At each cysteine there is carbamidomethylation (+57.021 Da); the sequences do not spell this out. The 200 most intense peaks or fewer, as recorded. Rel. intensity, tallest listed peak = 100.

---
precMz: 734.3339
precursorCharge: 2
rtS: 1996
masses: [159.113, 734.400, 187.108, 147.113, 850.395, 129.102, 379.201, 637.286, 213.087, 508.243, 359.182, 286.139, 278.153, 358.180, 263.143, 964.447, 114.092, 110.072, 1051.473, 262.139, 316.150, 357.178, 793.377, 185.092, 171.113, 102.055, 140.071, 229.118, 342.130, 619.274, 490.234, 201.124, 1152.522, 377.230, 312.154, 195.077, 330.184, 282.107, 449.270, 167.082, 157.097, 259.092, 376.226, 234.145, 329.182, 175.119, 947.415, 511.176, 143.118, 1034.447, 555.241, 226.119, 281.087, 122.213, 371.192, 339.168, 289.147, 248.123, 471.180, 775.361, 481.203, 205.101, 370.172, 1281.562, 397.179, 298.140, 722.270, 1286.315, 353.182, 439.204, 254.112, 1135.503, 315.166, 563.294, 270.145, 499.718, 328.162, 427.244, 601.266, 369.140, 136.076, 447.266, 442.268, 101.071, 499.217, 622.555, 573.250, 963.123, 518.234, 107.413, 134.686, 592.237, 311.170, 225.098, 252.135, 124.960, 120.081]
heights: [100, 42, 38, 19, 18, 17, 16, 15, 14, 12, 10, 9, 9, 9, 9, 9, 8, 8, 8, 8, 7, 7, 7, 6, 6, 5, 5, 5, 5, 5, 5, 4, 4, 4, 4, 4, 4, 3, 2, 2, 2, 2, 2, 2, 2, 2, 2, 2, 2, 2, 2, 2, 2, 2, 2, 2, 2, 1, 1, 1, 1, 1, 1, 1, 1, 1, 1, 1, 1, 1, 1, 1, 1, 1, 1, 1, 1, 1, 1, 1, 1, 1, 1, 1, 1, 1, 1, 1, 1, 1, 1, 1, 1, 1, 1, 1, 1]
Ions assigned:
- 159.113: a2
- 187.108: b2
- 147.113: y1
- 850.395: y8
- 129.102: y1-18
- 379.201: y3
- 637.286: y5
- 508.243: y4
- 286.139: GVE internal
- 278.153: y2
- 964.447: y9
- 1051.473: y10
- 316.150: b3
- 793.377: y7
- 102.055: imm. E
- 229.118: VE internal
- 619.274: y5-18
- 490.234: y4-18
- 201.124: VE-28 internal
- 1152.522: y11
- 157.097: GV internal
- 259.092: EE internal
- 947.415: y9-17
- 1034.447: y10-17
- 775.361: y7-18
- 1281.562: y12
- 298.140: b3-18
- 1135.503: y11-17
- 328.162: NGGV internal
Call: SVETSNGGVEETMK
Confidence: high
Modified residues: none
Elemental formula: C58H98N16O26S
Monoisotopic mass: 1466.6559 Da
Mass error: -1.8 ppm
Backbone bonds with an ion: 11 of 13
Species: Saccharomyces cerevisiae
Precursor neutral mass: 1466.653 Da
Residues the ladder does not order: S1-V2, G8-V9

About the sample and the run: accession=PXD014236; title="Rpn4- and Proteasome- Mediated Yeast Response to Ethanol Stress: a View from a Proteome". Sample origin: Saccharomyces cerevisiae. Baker's yeast strains (wild type, RPN4 deletion, and reduced-proteasome PRE1 promoter mutant) were exposed briefly to ethanol. The proteomes were compared to see how the ubiquitin-proteasome system and Rpn4 shape the ethanol stress response. Sample conditions: medium: YPD. Proteins were proteolysed with trypsin. MS used: Q Exactive HF.